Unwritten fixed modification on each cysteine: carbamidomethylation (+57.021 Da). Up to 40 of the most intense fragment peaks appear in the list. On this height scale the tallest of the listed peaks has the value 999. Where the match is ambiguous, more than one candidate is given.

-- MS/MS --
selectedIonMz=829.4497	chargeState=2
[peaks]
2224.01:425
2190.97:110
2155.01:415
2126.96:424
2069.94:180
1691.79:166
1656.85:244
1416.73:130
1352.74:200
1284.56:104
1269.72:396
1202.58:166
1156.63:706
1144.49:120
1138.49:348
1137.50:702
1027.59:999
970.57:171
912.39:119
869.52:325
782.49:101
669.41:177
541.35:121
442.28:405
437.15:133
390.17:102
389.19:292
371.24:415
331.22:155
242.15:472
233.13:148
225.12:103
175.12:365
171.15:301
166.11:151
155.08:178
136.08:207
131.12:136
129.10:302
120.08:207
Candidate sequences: unknown
Observed mass: 1656.885 Da

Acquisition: The sample under study is from Trypanosoma brucei. Experimental condition: material: cells; time: bloodstream form. For digestion, trypsin was used. Measurements were performed with Q Exactive as the instrument. Fragment peaks have been charge-reduced to 1+ wherever their charge could be determined.